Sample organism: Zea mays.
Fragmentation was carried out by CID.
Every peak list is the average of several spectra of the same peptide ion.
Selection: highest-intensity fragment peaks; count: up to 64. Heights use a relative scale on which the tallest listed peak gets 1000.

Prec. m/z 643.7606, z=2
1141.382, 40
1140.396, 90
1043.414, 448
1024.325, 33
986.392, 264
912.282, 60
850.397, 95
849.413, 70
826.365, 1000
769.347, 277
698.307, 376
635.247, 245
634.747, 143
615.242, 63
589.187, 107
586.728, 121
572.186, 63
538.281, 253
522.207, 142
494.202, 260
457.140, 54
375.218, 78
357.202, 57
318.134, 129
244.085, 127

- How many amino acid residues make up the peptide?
  12 residues long.

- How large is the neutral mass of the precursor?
  1285.507 Da, obtained as 2 × (m/z − 1.00728).

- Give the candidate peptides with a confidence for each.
  GGEGC(cam)GAC(cam)YEVK - high, 99%

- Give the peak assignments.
  b3 244.085
y3-H2O 357.202
y3 375.218
y9++ 522.207
y4 538.281
y10++ 586.728
b7 589.187
y11++ 615.242
precursor-H2O++ 634.747
precursor-NH3++ 635.247
y5 698.307
y6 769.347
y7 826.365
b9 912.282
y8 986.392
y9 1043.414
b11 1140.396
b11 M+1 1141.382

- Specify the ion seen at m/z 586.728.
  m/z 586.728 is y10++: the last 10 residues (EGCGACYEVK), charge 2+.

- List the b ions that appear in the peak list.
  b3, b7, b9 and b11.

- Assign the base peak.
  The peak at m/z 826.365 is the ion y7, which here means the last 7 residues (GACYEVK), charge 1+.

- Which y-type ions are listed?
  y3, y4, y5, y6, y7, y8, y9, y10 and y11.